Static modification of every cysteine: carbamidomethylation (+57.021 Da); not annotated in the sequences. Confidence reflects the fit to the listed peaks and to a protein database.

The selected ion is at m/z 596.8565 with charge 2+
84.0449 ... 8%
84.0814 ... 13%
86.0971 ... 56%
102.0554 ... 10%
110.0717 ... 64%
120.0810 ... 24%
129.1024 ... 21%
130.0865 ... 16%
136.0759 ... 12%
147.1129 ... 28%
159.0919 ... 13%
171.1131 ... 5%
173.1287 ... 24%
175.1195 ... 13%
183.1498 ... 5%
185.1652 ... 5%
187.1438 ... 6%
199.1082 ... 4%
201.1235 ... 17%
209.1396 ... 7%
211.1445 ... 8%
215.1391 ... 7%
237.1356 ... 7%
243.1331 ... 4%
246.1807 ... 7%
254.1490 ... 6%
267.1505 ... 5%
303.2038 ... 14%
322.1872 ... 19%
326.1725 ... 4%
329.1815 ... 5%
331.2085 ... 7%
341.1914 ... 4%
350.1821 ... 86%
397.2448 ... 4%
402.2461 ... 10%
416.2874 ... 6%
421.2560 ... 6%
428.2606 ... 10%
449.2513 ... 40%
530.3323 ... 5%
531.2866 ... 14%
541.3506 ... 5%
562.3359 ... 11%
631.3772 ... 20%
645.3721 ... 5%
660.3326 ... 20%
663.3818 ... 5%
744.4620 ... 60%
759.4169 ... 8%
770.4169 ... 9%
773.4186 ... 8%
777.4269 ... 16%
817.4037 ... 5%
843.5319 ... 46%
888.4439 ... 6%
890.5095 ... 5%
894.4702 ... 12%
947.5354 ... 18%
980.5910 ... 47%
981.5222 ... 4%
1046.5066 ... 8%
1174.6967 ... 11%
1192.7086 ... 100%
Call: [Formyl]-LAHVLTNLGVK
How sure: fairly confident, 85%
Competing matches: anything else [doubtful, 15%]
Modified residues: formylation on the N-terminus; Mass error: +0.7 ppm; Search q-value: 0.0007; Species: Sordaria macrospora; Order not shown by the fragments: L1-A2
Matched peaks:
84.0449 ... 8% = n/a
84.0814 ... 13% = imm. K-NH3
86.0971 ... 56% = imm. L/I
102.0554 ... 10% = n/a
110.0717 ... 64% = imm. H
120.0810 ... 24% = n/a
129.1024 ... 21% = y1-H2O
130.0865 ... 16% = y1-NH3
136.0759 ... 12% = n/a
147.1129 ... 28% = y1
159.0919 ... 13% = n/a
171.1131 ... 5% = internal-LG
173.1287 ... 24% = n/a
175.1195 ... 13% = n/a
183.1498 ... 5% = n/a
185.1652 ... 5% = n/a
187.1438 ... 6% = internal-LT-CO
199.1082 ... 4% = n/a
201.1235 ... 17% = n/a
209.1396 ... 7% = internal-HV-CO
211.1445 ... 8% = n/a
215.1391 ... 7% = internal-LT
237.1356 ... 7% = internal-HV
243.1331 ... 4% = n/a
246.1807 ... 7% = y2
254.1490 ... 6% = n/a
267.1505 ... 5% = n/a
303.2038 ... 14% = y3
322.1872 ... 19% = a3
326.1725 ... 4% = n/a
329.1815 ... 5% = internal-LTN
331.2085 ... 7% = n/a
341.1914 ... 4% = n/a
350.1821 ... 86% = b3
397.2448 ... 4% = n/a
402.2461 ... 10% = n/a
416.2874 ... 6% = y4
421.2560 ... 6% = a4
428.2606 ... 10% = n/a
449.2513 ... 40% = b4
530.3323 ... 5% = y5
531.2866 ... 14% = n/a
541.3506 ... 5% = n/a
562.3359 ... 11% = b5
631.3772 ... 20% = y6
645.3721 ... 5% = b6-H2O
660.3326 ... 20% = n/a
663.3818 ... 5% = b6
744.4620 ... 60% = y7
759.4169 ... 8% = b7-H2O
770.4169 ... 9% = n/a
773.4186 ... 8% = n/a
777.4269 ... 16% = b7
817.4037 ... 5% = n/a
843.5319 ... 46% = y8
888.4439 ... 6% = n/a
890.5095 ... 5% = b8
894.4702 ... 12% = n/a
947.5354 ... 18% = b9
980.5910 ... 47% = y9
981.5222 ... 4% = n/a
1046.5066 ... 8% = n/a
1174.6967 ... 11% = n/a
1192.7086 ... 100% = parent

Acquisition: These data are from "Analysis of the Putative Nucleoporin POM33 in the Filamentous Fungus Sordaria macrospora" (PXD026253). Species of origin: Sordaria macrospora. Proteolysis was carried out with trypsin. Acquired on Q Exactive HF. Charge deconvolution was applied to those fragments whose charge was readable.